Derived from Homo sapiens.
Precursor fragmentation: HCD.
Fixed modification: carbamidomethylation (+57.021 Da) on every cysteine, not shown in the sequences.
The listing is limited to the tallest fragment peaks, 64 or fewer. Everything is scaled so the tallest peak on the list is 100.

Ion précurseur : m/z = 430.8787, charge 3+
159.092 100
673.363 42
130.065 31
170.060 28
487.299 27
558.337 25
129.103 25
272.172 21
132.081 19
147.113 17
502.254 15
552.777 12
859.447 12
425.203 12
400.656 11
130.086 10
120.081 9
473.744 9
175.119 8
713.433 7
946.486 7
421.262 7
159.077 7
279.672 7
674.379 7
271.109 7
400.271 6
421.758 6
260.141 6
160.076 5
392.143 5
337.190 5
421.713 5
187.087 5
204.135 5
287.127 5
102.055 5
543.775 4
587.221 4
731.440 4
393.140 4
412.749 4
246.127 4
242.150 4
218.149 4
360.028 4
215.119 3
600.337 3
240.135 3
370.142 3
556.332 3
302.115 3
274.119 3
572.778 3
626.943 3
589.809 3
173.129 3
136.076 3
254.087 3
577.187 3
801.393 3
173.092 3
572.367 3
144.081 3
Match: WTGSWDASKPR - 0.99
Elemental formula: C58H83N17O17
Calculated mass: 1289.6153 Da
Explained intensity: 54%
From protein: Thyroglobulin (TG, P01266)
Residues: 2251-2261
Observed mass: 1289.614 Da
Residues whose order the peaks leave open: none
Explained peaks: immonium W at 159.092; y(6) at 673.363; y(4) at 487.299; y(5) at 558.337; y(2) at 272.172; y(9)^2 at 502.254; y(10)^2 at 552.777; y(7) at 859.447; prec-NH3^3 at 425.203; y(8)^2 at 473.744; y(1) at 175.119; y(8) at 946.486; int(TG) at 159.077; y(5)^2 at 279.672; y(3) at 400.271; a(2) at 260.141; y(6)^2 at 337.190; y(7)-NH3^2 at 421.713; y(10)-H2O^2 at 543.775; int(SW-CO) at 246.127; int(WD) at 302.115; int(SW) at 274.119